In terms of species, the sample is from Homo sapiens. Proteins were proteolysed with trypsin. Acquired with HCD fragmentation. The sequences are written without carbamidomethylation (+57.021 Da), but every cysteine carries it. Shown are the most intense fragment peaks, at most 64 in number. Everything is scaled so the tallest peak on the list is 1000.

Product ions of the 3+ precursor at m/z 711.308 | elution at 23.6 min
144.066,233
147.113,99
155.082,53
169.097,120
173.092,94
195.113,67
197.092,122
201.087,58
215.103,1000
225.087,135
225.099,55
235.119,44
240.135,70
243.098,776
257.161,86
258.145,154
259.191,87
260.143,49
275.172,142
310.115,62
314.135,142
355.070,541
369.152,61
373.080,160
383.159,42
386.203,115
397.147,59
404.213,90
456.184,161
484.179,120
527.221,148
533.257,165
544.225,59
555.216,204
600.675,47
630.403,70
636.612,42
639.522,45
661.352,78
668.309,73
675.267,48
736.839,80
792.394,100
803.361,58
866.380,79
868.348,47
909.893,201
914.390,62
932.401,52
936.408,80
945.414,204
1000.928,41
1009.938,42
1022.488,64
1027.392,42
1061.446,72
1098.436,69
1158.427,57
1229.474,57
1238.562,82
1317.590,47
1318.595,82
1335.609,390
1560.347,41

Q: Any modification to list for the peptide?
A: Yes, modified as follows: acetylation on the N-terminus.

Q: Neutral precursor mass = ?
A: 2130.902 Da [(m/z − 1.00728) × 3].

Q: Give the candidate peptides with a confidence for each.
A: (+42.01)-AEASSGDHPTDTEMKEEQK (0.99)

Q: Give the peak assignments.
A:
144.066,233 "n/a"
147.113,99 "y1"
155.082,53 "n/a"
169.097,120 "n/a"
173.092,94 "int EA-CO"
195.113,67 "n/a"
197.092,122 "n/a"
201.087,58 "int EA"
215.103,1000 "a2"
225.087,135 "b2-H2O"
225.099,55 "n/a"
235.119,44 "int HP"
240.135,70 "n/a"
243.098,776 "b2"
257.161,86 "y2-H2O"
258.145,154 "y2-NH3"
259.191,87 "n/a"
260.143,49 "int MK"
275.172,142 "y2"
310.115,62 "int GDH"
314.135,142 "b3"
355.070,541 "n/a"
369.152,61 "n/a"
373.080,160 "n/a"
383.159,42 "b4-H2O"
386.203,115 "y3-H2O"
397.147,59 "int SGDH"
404.213,90 "y3"
456.184,161 "n/a"
484.179,120 "n/a"
527.221,148 "n/a"
533.257,165 "y4"
544.225,59 "int PTDTE"
555.216,204 "n/a"
600.675,47 "n/a"
630.403,70 "n/a"
636.612,42 "n/a"
639.522,45 "n/a"
661.352,78 "y5"
668.309,73 "y11++"
675.267,48 "int PTDTEM"
736.839,80 "y12++"
792.394,100 "y6"
803.361,58 "n/a"
866.380,79 "y15++"
868.348,47 "n/a"
909.893,201 "y16++"
914.390,62 "n/a"
932.401,52 "n/a"
936.408,80 "y17-H2O++"
945.414,204 "y17++"
1000.928,41 "y18-H2O++"
1009.938,42 "y18++"
1022.488,64 "y8"
1027.392,42 "n/a"
1061.446,72 "n/a"
1098.436,69 "n/a"
1158.427,57 "n/a"
1229.474,57 "n/a"
1238.562,82 "y10"
1317.590,47 "y11-H2O"
1318.595,82 "y11-NH3"
1335.609,390 "y11"
1560.347,41 "n/a"

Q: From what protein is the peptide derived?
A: Peptidyl-prolyl cis-trans isomerase FKBP4 (FKBP4, Q02790), residues 427 to 445.

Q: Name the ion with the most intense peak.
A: The ion observed at m/z 215.103 is a2. It represents the first 2 residues (AE), charge 1+, minus CO.